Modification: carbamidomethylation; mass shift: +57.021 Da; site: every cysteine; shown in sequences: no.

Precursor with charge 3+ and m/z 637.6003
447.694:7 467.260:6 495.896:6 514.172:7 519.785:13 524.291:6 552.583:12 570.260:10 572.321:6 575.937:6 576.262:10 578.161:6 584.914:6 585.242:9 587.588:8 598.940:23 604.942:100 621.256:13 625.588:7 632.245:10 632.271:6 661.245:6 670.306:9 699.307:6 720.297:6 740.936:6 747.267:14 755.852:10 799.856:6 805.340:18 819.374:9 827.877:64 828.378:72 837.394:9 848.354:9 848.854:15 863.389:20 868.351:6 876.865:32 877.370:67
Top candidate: SAGSLRPSQS(ph)LDCCHR
Posterior probability: 0.55
Lower-ranked matches: SAGSLRPS(ph)QSLDCCHR 0.40
The doubt is over which residue is modified.
Organism: Homo sapiens
Neutral mass: 1909.779 Da
Fragment annotation, assuming the first: y(7)++ 514.172 | b(6) 572.321 | y(14)+++ 584.914 | prec-H3PO4+++ 604.942 | y(10)-H3PO4++ 621.256 | y(4) 632.245 | y(10)-H2O++ 661.245 | y(11)-H3PO4++ 699.307 | b(13)++ 720.297 | y(5) 747.267 | y(12)-H3PO4++ 755.852 | y(14)-H3PO4++ 827.877 | y(14)-H3PO4++ 13C 828.378 | y(13)++ 848.354 | y(13)++ 13C 848.854 | y(15)-H3PO4++ 863.389 | y(14)-NH3++ 868.351 | y(14)++ 876.865

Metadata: Taxonomy: Homo sapiens. The proteins underwent trypsin digestion. Instrument used: autoflex.